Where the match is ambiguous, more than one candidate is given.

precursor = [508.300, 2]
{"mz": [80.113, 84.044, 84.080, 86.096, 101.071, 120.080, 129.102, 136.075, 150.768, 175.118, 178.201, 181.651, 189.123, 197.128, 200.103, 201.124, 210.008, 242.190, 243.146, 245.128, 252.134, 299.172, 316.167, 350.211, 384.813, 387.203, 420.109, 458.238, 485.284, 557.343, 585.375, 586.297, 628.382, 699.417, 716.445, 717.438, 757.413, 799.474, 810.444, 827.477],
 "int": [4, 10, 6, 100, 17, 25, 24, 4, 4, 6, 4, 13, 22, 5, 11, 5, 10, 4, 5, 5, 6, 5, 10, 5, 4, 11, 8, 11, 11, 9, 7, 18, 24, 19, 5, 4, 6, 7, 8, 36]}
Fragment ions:
189.12: y2
242.19: b2
557.34: b5
628.38: b6
699.42: b7
350.21: b7(2+)
827.48: b8
299.17: y3-18
810.44: b8-17
200.10: int. AQ
245.13: int. PF
316.17: int. PFA
387.20: int. PFAA
458.24: int. PFAAA
586.30: int. PFAAAQ
84.04: immonium Q-17
84.08: immonium K-17
86.10: immonium L/I
101.07: immonium Q
120.08: immonium F
Best hit: KLPFAAAQIG
Conf.: 99%
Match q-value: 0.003 | Peptide ends: one end was not made by the enzyme | Stretches of unproven order: K1-L2, P3-A5, I9-G10

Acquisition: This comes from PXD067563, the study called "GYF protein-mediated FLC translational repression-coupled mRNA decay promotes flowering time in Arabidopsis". Species sampled: Arabidopsis thaliana. Sample details: material: seedlings; time: 1 week old; genotype: gyf-1 complemented with pGYF1-GYF1-GFP; treatment: GFP-Trap pull-down; extract: GFP-Trap immunoprecipitate, on-bead digest. Enzyme used for proteolysis: trypsin. Data were collected with HCD fragmentation on Orbitrap Eclipse.